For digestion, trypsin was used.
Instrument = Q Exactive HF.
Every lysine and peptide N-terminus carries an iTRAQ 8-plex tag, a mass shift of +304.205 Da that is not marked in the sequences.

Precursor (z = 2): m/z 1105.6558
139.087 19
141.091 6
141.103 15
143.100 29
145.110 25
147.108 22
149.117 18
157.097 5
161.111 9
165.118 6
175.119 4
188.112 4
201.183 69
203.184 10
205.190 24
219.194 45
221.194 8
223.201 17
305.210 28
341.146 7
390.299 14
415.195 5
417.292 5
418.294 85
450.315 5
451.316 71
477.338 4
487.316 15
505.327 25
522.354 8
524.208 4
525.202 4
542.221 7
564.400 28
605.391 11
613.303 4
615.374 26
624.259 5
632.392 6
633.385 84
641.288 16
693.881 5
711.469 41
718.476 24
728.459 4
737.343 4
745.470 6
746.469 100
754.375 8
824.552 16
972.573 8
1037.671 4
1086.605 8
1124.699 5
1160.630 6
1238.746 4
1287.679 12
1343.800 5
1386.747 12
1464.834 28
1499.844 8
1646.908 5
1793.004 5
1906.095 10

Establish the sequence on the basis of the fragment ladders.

Precursor at m/z 1105.6558 and 2+, hence neutral mass 2209.297 Da.

Start at 19.018 (water plus a proton) and follow the y series from the C-terminus:
y1 451.316: +432.298 = K(+304.21)
y2 564.400: +113.084 = L/I
y3 711.469: +147.069 = F
y4 824.552: +113.083 = L/I
y6 1037.671: +213.119 = maybe G + R, or N + V; order not shown
y7 1124.699: +87.028 = S
y8 1238.746: +114.047 = N
y10 1464.834: +226.088 = maybe E + P; order not shown
y? 1793.004: +328.170 = an unresolved gap
Subtract the last y ion from the whole peptide (MH+): 417.30 = L/I with the terminal +304.21

Reading the b ions from the N-terminus, with a proton (1.007) as the start:
b1 418.294: +417.287 = L/I with the terminal +304.21
b2 505.327: +87.033 = S
b3 633.385: +128.058 = Q
b4 746.469: +113.084 = L/I
b6 972.573: +226.104 = maybe E + P; order not shown
b7 1086.605: +114.032 = N
b9 1287.679: +201.074 = maybe N + S; order not shown
b10 1386.747: +99.068 = V
b11 1499.844: +113.097 = L/I
b12 1646.908: +147.064 = F
From the last b ion to the whole peptide (MH+ - H2O): 545.39 = maybe K(+304.21) + L/I; order not shown

The complement of y 1037.671 lies 114.04 from b 1287.679: N

These steps get as far as LSQL<gap 226.104>NSNVLFLK, leaving the gaps open. Any L could be I.

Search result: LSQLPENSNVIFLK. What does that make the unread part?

The gap of 226.104 is PE, calculated 226.095.
Total: 2209.293 Da calculated, 2209.297 Da from the precursor.

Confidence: 99%
Labelled peaks: 451.32 y1 +K | 564.40 y2 +L | 711.47 y3 +F | 824.55 y4 +I | 1037.67 y6 +NV | 1124.70 y7 +S | 1238.75 y8 +N | 1464.83 y10 +PE | 1793.00 y13 +SQL | 418.29 b1 +L | 505.33 b2 +S | 633.39 b3 +Q | 746.47 b4 +L | 972.57 b6 +PE | 1086.61 b7 +N | 1287.68 b9 +SN | 1386.75 b10 +V | 1499.84 b11 +I | 1646.91 b12 +F | 487.32 b2-H2O | 615.37 b3-H2O | 728.46 b4-H2O | 390.30 a1 | 477.34 a2 | 605.39 a3 | 718.48 a4 | 341.15 internal PEN | 415.20 internal NSNV | 542.22 internal PENSN | 641.29 internal PENSNV | 305.21 tag ion